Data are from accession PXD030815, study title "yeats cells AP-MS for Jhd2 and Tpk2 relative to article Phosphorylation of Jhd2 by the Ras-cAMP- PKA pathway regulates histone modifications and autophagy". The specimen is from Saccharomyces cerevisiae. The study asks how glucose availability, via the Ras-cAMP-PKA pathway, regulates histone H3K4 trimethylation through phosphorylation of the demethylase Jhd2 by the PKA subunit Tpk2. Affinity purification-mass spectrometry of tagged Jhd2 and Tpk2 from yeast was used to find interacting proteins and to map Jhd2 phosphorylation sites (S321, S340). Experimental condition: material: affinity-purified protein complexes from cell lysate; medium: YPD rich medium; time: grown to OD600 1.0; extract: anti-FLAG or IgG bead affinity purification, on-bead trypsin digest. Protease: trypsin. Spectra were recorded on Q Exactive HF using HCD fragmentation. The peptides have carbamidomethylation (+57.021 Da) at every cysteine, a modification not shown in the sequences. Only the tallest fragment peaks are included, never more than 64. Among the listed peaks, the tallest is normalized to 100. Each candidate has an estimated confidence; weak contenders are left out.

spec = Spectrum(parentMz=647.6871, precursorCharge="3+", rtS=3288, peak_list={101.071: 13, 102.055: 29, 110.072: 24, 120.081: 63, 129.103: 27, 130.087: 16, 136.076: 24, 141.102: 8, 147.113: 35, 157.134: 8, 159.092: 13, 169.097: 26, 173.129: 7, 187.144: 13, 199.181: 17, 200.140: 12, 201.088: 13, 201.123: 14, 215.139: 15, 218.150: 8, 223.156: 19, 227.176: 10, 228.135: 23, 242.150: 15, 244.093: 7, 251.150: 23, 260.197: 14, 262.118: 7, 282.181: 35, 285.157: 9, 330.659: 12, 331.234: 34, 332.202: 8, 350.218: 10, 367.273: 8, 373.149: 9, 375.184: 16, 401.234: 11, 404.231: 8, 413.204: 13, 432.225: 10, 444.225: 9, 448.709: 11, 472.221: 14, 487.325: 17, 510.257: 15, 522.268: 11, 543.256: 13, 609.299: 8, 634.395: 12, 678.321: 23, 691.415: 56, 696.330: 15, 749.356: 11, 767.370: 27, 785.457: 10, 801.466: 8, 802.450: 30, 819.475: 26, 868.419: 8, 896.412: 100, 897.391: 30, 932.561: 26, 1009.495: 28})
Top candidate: HIVGDSSAEILQGFGVAIK
Reliability: 99%
Other contenders: none
Modified residues: none
Calculated monoisotopic mass: 1940.0367 Da
Intensity explained: 68%
Bond coverage: 15 of 18
Taxon: Saccharomyces cerevisiae
Measured neutral mass: 1940.039 Da
Termini: one end was not made by the enzyme
Stretches of unproven order: H1-I2, G4-D5, G15-V16
Fragment matches: 101.071 Imm-Q, 102.055 Imm-E, 110.072 Imm-H, 120.081 Imm-F, 129.103 y1-H2O, 130.087 y1-NH3, 147.113 y1, 199.181 IL-CO internal, 201.088 AE internal, 223.156 a2, 227.176 IL internal, 228.135 GVA internal, 242.150 LQ internal, 251.150 b2, 260.197 y2, 262.118 GFG internal, 331.234 y3, 350.218 b3, 375.184 b8-H2O++, 448.709 b9++, 487.325 y5, 522.268 b5, 609.299 b6, 634.395 y6, 678.321 b7-H2O, 691.415 y7, 696.330 b7, 749.356 b8-H2O, 767.370 b8, 802.450 y8-NH3, 819.475 y8, 868.419 a9, 896.412 b9, 932.561 y9, 1009.495 b10